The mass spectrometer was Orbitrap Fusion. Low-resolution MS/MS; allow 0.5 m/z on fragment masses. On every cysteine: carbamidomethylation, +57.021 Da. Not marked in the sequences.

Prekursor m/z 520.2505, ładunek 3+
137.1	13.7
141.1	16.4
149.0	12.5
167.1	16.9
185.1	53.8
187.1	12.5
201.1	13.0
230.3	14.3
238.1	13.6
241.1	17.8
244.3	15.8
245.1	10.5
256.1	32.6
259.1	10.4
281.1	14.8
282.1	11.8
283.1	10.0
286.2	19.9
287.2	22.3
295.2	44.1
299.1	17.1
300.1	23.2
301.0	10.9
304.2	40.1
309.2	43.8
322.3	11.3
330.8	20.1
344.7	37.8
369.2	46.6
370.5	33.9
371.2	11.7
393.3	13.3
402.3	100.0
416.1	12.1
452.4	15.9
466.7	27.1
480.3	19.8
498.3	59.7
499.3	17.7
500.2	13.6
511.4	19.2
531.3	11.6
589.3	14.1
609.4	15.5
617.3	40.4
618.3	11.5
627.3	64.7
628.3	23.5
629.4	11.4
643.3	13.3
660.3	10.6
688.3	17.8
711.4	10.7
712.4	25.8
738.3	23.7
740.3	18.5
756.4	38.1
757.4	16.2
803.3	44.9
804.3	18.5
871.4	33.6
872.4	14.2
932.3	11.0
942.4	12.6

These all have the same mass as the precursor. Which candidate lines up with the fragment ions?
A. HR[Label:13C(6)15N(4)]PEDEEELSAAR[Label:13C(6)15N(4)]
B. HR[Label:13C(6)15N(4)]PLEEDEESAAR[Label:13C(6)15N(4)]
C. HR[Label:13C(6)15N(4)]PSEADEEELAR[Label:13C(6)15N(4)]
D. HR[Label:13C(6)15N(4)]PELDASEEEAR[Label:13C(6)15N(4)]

(C)
Matched b and y ions stand at 9 for A, 9 for B, 21 for C and 8 for D.

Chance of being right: 0.99
Fragment ions:
y1-18	167.1
y1	185.1
b3^2	201.1
y2-18	238.1
y2	256.1
b2-18	286.2
b2-17	287.2
b2	304.2
b5^2	309.2
b6^2	344.7
y3	369.2
b7-18^2	393.3
b7^2	402.3
b8^2	466.7
y4	498.3
y4 isotope	499.3
b9^2	531.3
a5	589.3
b5	617.3
b5 isotope	618.3
y5	627.3
b11-18^2	643.3
b6	688.3
y12^2	711.4
y6	756.4
y6 isotope	757.4
b7	803.3
b7 isotope	804.3
y7	871.4
y7 isotope	872.4
b8	932.3
y8	942.4